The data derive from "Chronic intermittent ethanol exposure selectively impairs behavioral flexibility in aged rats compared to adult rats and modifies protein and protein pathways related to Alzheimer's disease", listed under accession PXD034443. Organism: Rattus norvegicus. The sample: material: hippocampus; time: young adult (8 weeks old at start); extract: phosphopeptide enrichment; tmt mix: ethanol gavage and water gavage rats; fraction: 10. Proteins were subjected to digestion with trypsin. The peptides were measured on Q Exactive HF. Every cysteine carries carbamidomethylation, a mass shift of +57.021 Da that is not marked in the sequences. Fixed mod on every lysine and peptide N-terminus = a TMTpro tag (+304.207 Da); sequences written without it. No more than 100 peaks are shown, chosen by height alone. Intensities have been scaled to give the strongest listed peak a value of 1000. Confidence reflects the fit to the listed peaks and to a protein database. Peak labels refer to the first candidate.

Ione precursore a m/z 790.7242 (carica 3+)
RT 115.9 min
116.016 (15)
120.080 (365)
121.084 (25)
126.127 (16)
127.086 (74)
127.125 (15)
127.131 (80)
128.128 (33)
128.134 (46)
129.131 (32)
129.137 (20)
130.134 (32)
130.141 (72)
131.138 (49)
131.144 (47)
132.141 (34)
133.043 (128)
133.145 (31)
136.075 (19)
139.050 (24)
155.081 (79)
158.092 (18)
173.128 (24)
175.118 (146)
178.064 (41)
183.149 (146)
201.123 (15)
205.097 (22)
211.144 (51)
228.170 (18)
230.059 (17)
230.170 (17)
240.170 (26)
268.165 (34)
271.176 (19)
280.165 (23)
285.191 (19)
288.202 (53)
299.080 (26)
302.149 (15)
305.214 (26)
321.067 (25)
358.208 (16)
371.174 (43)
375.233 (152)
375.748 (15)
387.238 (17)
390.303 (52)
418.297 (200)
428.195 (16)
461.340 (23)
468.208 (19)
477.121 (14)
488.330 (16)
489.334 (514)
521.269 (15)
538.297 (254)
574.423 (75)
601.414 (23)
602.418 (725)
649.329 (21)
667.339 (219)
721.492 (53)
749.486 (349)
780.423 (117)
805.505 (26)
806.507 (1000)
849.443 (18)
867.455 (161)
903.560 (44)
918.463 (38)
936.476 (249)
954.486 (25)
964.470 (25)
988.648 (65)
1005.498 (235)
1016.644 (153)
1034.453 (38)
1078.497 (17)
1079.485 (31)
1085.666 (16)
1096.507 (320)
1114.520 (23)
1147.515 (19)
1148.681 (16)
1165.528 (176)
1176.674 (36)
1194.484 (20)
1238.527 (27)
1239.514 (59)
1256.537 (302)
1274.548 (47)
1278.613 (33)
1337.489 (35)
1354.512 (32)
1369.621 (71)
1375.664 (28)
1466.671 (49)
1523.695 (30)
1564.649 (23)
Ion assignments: y_1 (175.118), y_2 (288.202), y_3 (375.233), y_4 (538.297), y_5 (667.339), y_6 (780.423), y_7 (867.455), y_8 (1034.453), y_9 (1194.484), y_10 (1354.512), y_12 (1564.649), b_1 (418.297), b_2 (489.334), b_3 (602.418), b_4 (749.486), b_5 (806.507), b_6 (903.560), b_7 (1016.644), b_8 (1176.674), y_1-NH3 (158.092), y_2-NH3 (271.176), y_3-NH3 (358.208), y_4-NH3 (521.269), y_5-H2O (649.329), y_7-H2O (849.443), y_8-H3PO4 (936.476), y_9-H3PO4 (1096.507), y_10-H3PO4 (1256.537), y_10-NH3 (1337.489), y_11-H3PO4 (1369.621), y_12-H3PO4 (1466.671), y_13-H3PO4 (1523.695), a_1 (390.303), a_2 (461.340), a_3 (574.423), a_4 (721.492), a_7 (988.648), a_8 (1148.681), internal GP-CO (127.086), internal GP (155.081), internal SL-CO (173.128), internal PL-CO (183.149), internal SL (201.123), internal FG (205.097), internal PL (211.144), internal GPL (268.165), internal FGP (302.149), internal CC (321.067), internal PLC (371.174), internal GPLC (428.195), imm(F) (120.080), imm(C(cam)) (133.043), imm(Y) (136.075), tag ion (305.214), reporter (126.127), reporter (127.125), reporter (127.131), reporter (128.128), reporter (128.134), reporter (129.131), reporter (129.137), reporter (130.134), reporter (130.141), reporter (131.138), reporter (131.144), reporter (132.141), reporter (133.145), imm(F) iso1 (121.084)
Top hit: LAIFGPLCCS(ph)SLEYSIR
Match probability: 90%
Other contenders: LAIFGPLCCSS(ph)LEYSIR - 10%
PTMs: phosphorylation on S10
Error: +0.9 ppm
Share of listed intensity explained: 86%
Cleavages seen: 16 of 16
From protein: Netrin receptor UNC5C (Unc5c, Q761X5)
Residues: 684-700
Taxon: Rattus norvegicus
Observed mass: 2369.151 Da
Order not fixed by the main ion series: none